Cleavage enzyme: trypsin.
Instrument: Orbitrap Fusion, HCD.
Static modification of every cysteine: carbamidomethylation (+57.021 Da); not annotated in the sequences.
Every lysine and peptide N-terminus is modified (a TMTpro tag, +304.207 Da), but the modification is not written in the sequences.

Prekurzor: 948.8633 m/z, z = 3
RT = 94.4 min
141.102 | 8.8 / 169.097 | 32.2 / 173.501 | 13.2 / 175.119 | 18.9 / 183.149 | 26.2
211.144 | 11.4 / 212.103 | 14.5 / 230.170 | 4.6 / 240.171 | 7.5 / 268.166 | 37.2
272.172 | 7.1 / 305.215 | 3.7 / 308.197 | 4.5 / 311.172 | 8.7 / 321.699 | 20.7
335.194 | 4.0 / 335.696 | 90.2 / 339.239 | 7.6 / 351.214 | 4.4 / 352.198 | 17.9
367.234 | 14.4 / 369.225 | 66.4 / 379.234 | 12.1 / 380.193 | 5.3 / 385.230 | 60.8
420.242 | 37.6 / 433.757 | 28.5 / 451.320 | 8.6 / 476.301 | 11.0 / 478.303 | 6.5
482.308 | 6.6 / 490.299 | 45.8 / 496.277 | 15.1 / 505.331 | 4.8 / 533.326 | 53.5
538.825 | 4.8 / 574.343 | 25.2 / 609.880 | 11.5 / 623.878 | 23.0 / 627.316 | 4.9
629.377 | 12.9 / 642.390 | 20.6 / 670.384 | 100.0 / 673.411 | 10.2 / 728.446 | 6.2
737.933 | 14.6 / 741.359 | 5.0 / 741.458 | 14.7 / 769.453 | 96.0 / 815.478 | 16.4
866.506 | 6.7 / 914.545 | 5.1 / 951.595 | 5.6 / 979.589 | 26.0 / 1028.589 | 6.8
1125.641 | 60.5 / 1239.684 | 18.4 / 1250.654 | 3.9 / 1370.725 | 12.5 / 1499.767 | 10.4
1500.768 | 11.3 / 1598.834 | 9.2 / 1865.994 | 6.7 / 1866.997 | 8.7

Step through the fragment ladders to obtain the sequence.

At charge 3+, a precursor m/z of 948.8633 gives a neutral mass of 2843.568 Da.

The y-ion series, read from the C-terminus, with a start of 19.018 (water plus a proton):
y1 175.119: +156.101 = R
y2 272.172: +97.053 = P
y3 369.225: +97.053 = P
y4 482.308: +113.083 = L/I
y5 629.377: +147.069 = F
y6 728.446: +99.069 = V
y7 815.478: +87.032 = S
y8 914.545: +99.067 = V
y9 1028.589: +114.044 = N
y10 1125.641: +97.052 = P
y11 1239.684: +114.043 = N
y12 1370.725: +131.041 = M
y13 1499.767: +129.042 = E
y14 1598.834: +99.067 = V
y 1865.994: +267.160 = unidentified residues
Remaining mass between the last y ion and MH+: 978.58 = unidentified residues

b series, read from the N-terminus, starting from a proton (1.007):
b1 420.242: +419.235 = D with the terminal +304.21
b2 533.326: +113.084 = L/I
b3 670.384: +137.058 = H
b4 769.453: +99.069 = V
b5 866.506: +97.053 = P
b6 979.589: +113.083 = L/I

From these steps alone: DLHVPL[267.160 Da]VEMNPNVSVFLPPR. Any L could be I.

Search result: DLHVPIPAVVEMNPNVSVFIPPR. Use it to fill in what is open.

- PAV: calculated 267.158, observed 267.160
Whole peptide: calculated 2843.569 Da, measured 2843.568.

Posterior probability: 99%
Assigned peaks: 175.119 [y1+]; 272.172 [y2+]; 369.225 [y3+]; 482.308 [y4+]; 629.377 [y5+]; 728.446 [y6+]; 815.478 [y7+]; 914.545 [y8+]; 1028.589 [y9+]; 1125.641 [y10+]; 1239.684 [y11+]; 1370.725 [y12+]; 1499.767 [y13+]; 1598.834 [y14+]; 1865.994 [y17+]; 420.242 [b1+]; 533.326 [b2+]; 670.384 [b3+]; 335.696 [b3++]; 769.453 [b4+]; 385.230 [b4++]; 866.506 [b5+]; 433.757 [b5++]; 979.589 [b6+]; 490.299 [b6++]; 538.825 [b7++]; 574.343 [b8++]; 623.878 [b9++]; 673.411 [b10++]; 737.933 [b11++]; 351.214 [y3-H2O+]; 352.198 [y3-NH3+]; 505.331 [a2+]; 642.390 [a3+]; 741.458 [a4+]; 951.595 [a6+]; 141.102 [internal-PA-CO]; 169.097 [internal-PA]; 183.149 [internal-PI-CO]; 211.144 [internal-PI]; 212.103 [internal-NP]; 268.166 [internal-PAV]; 308.197 [internal-PIP]; 311.172 [internal-PNV]; 367.234 [internal-PAVV]; 379.234 [internal-PIPA]; 478.303 [internal-PIPAV]; 496.277 [internal-PAVVE]; 627.316 [internal-PAVVEM]; 305.215 [intact tag]; 1500.768 [y13+ 13C]; 1866.997 [y17+ 13C]